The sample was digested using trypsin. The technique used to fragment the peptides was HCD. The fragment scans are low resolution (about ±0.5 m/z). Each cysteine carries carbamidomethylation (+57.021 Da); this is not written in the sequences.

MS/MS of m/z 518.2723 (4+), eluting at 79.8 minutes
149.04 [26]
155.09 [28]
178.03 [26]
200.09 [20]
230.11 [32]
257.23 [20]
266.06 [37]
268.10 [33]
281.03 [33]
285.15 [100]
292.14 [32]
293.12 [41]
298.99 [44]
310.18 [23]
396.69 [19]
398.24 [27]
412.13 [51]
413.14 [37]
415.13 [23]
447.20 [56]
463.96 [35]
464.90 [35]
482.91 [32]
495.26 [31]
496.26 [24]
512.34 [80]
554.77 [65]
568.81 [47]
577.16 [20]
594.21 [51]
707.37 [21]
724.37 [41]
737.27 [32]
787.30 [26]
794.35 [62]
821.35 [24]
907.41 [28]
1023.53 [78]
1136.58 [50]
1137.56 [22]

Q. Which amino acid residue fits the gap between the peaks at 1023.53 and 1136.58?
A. A difference of 113.05 is observed; it matches leucine or isoleucine (L/I), residue mass 113.08.

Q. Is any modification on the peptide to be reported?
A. None.

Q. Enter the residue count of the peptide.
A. 17 amino acid residues.

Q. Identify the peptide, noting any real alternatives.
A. TKLEDHLEGIINIFHQY
Confidence: almost certain

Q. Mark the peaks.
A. 512.34 = b9^2, 1023.53 = b9, 447.20 = y3, 594.21 = y4, 1136.58 = b10, 568.81 = b10^2, 724.37 = b6, 293.12 = y2-NH3, 230.11 = b2, 292.14 = y2-H2O, 495.26 = y12^3, 821.35 = y6, 310.18 = y2, 1137.56 = b10+i, 707.37 = y5

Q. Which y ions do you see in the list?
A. y2, y3, y4, y5, y6 and y12.

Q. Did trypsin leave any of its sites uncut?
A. 1 skipped, after K2.

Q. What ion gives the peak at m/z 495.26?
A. m/z 495.26 is y12^3: the last 12 residues (HLEGIINIFHQY), charge 3+.